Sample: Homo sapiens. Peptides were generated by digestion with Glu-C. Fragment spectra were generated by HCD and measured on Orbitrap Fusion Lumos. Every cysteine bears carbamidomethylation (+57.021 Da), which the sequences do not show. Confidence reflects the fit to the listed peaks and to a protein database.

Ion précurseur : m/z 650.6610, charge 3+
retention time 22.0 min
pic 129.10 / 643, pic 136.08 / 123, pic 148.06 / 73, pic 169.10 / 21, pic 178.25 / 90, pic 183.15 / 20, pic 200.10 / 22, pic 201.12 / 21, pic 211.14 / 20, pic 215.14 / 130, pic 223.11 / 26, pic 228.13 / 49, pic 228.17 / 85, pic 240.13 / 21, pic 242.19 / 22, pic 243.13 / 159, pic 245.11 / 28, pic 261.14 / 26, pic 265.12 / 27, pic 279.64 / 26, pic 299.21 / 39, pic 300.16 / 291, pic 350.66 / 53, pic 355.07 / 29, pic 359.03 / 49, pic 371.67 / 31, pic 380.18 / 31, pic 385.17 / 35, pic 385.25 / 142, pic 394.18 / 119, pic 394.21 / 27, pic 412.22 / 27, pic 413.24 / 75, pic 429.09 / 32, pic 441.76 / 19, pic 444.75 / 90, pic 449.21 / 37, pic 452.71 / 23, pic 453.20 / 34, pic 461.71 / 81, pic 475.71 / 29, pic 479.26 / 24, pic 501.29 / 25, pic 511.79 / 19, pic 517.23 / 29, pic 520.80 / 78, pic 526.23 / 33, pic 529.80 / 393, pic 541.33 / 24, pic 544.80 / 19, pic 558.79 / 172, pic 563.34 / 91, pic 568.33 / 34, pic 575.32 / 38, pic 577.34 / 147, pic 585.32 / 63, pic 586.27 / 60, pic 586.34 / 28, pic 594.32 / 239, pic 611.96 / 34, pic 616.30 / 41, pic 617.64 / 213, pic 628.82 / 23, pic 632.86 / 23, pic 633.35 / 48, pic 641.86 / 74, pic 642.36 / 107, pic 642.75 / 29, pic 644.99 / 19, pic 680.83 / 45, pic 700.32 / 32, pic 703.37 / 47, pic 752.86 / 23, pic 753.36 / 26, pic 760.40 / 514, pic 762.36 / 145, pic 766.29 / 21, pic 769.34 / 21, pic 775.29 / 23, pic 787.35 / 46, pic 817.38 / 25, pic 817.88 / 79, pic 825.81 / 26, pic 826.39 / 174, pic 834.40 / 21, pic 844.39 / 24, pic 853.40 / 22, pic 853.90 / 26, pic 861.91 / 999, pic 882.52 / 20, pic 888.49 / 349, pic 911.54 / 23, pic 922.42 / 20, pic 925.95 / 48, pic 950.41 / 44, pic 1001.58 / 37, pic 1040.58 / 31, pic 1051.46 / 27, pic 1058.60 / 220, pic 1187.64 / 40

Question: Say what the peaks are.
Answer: 148.06 (y1); 558.79 (y10^2); 616.30 (y11^2); 680.83 (y12^2); 762.36 (y13^2); 826.39 (y14^2); 861.91 (y15^2); 925.95 (y16^2); 617.64 (y16^3); 228.17 (b2); 299.21 (b3); 834.40 (b7); 817.88 (y14-NH3^2); 853.40 (y15-NH3^2); 211.14 (b2-NH3); 644.99 (precursor-NH3^3); 300.16 (int DIA); 136.08 (immonium Y); 853.90 (y15-NH3^2 M+1)

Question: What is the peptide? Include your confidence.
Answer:
1. VKAQYEDIANRSRAEAE (0.99)